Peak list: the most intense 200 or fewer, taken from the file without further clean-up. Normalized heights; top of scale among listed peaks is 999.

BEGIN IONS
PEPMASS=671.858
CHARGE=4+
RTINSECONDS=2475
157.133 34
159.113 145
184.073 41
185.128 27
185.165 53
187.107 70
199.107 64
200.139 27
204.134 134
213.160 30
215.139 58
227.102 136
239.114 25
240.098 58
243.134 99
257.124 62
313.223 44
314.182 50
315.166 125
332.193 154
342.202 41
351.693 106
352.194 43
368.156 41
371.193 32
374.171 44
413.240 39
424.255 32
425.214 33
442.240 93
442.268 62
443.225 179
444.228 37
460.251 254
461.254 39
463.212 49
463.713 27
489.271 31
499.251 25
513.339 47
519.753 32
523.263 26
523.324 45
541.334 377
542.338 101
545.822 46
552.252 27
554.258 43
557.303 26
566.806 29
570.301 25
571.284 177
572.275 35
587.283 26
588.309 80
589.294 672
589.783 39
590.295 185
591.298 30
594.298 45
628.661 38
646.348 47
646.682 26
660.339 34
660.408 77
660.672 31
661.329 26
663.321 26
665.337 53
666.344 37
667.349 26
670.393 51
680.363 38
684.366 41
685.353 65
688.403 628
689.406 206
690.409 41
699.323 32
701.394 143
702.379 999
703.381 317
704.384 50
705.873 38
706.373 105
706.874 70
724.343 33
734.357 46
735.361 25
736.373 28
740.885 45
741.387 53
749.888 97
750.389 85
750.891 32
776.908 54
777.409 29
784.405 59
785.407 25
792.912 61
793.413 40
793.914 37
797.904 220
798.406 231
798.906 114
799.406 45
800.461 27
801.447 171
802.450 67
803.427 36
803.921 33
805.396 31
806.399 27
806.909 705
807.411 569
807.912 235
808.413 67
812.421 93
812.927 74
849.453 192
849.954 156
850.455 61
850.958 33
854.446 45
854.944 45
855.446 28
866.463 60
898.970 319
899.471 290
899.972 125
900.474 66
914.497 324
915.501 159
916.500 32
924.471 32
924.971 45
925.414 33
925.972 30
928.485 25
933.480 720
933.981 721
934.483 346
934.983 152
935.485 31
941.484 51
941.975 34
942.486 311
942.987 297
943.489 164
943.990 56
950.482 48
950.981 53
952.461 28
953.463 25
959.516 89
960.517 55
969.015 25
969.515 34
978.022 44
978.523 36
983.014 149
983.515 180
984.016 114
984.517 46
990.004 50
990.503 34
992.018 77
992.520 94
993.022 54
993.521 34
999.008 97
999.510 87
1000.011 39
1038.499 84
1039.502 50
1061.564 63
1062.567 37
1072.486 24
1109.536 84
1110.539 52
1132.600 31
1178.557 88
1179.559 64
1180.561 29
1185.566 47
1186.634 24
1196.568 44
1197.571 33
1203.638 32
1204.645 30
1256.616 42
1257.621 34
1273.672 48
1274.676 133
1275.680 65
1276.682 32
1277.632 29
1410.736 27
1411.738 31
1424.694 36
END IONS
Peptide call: KALEVFPEFAAAHSNLASVLQ[Deamidated]QQGK
How sure: confident
Could also be: none in contention
Theoretical neutral mass: 2683.3970 Da
Explained intensity: 80%
Cleavages seen: 22 of 24
Protein's organism: Homo sapiens
Observed mass: 2683.403 Da
Stretches of unproven order: K1-A2, G24-K25
Peak labels:
y2 +GK: 204.13
y3 +Q: 332.19
y4 +Q: 460.25
y5 +Q[Deamidated]: 589.29
y6 +L: 702.38
y6^2: 351.69
y7 +V: 801.45
y9 +AS: 959.52
y11 +NL: 1186.63
y12 +S: 1273.67
y13 +H: 1410.74
y13^2: 705.87
y14^2 +A: 741.39
y15^2 +A: 776.91
y16^2 +A: 812.42
y18^2 +EF: 950.48
y19^2 +P: 999.01
b2 +KA: 200.14
b3 +L: 313.22
b4 +E: 442.27
b5 +V: 541.33
b6 +F: 688.40
b8 +PE: 914.50
b9 +F: 1061.56
b10 +A: 1132.60
b10^2: 566.81
b11 +A: 1203.64
b12 +A: 1274.68
b13 +H: 1411.74
b13^2: 706.37
b14^2 +S: 749.89
b15^2 +N: 806.91
b17^2 +LA: 898.97
b18^2 +S: 942.49
b18^3: 628.66
b19^2 +V: 992.02
y2-NH3: 187.11
y3-H2O: 314.18
y3-NH3: 315.17
y4-H2O: 442.24
y4-NH3: 443.23
y6-NH3: 685.35
y16-H2O^2: 803.43
y18-H2O^2: 941.48
y19-H2O^2: 990.00
b4-H2O: 424.26
b5-H2O: 523.32
b14-H2O^2: 740.89
b15-H2O^2: 797.90
b16-H2O^2: 854.45
b18-H2O^2: 933.48
b19-H2O^2: 983.01
a5: 513.34
a6: 660.41
int(AL-CO): 157.13
int(AL): 185.13
int(VL-CO): 185.17
int(PE-CO): 199.11
int(VL): 213.16
int(LE-CO): 215.14
int(PE): 227.10
int(LE): 243.13
int(QQ): 257.12
int(LEV): 342.20
int(LQ[Deamidated]Q): 371.19
int(FPE): 374.17
int(ALEV): 413.24
int(LEVF): 489.27
int(LQ[Deamidated]QQ): 499.25
int(PEFAAA): 587.28
y6^2 13C: 352.19
y4-NH3 13C: 444.23
y4 13C: 461.25
b5 13C: 542.34
y5 13C: 590.30
y5 13C2: 591.30
b6 13C: 689.41
b6 13C2: 690.41
y6 13C: 703.38
y6 13C2: 704.38
b13^2 13C: 706.87
b14^2 13C: 750.39
b14^2 13C2: 750.89
y15^2 13C: 777.41
b15-H2O^2 13C: 798.41
b15-H2O^2 13C2: 798.91
b15-H2O^2 13C3: 799.41
y7 13C: 802.45
b15^2 13C: 807.41
b15^2 13C2: 807.91
b15^2 13C3: 808.41
y16^2 13C: 812.93
b16-H2O^2 13C: 854.94
b16-H2O^2 13C2: 855.45
b17^2 13C: 899.47
b17^2 13C2: 899.97
b17^2 13C3: 900.47
b8 13C: 915.50
b8 13C2: 916.50
b18-H2O^2 13C: 933.98
b18-H2O^2 13C2: 934.48
b18-H2O^2 13C3: 934.98
b18^2 13C: 942.99
b18^2 13C2: 943.49
b18^2 13C3: 943.99
y18^2 13C: 950.98
y9 13C: 960.52
b19-H2O^2 13C: 983.52
b19-H2O^2 13C2: 984.02
b19-H2O^2 13C3: 984.52
y19-H2O^2 13C: 990.50
b19^2 13C: 992.52
b19^2 13C2: 993.02
b19^2 13C3: 993.52
y19^2 13C: 999.51
y19^2 13C2: 1000.01
b9 13C: 1062.57
b11 13C: 1204.65
b12 13C: 1275.68
b12 13C2: 1276.68

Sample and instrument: Biological source: Homo sapiens. The study examines how ferroptosis-induced reactive oxygen species oxidise and activate O-GlcNAc transferase (OGT), which O-GlcNAcylates FOXK2 to drive SLC7A11 transcription and ferroptosis resistance in hepatocellular carcinoma. Immunoprecipitated FOXK2 and gel-purified OGT were digested and analysed by LC-MS/MS to map O-GlcNAcylation and oxidation sites. The sample: material: gel band of OGT protein; extract: SDS-PAGE in-gel trypsin digest. Proteolytic enzyme: trypsin. Instrument: Orbitrap Fusion Lumos (fragmentation by HCD).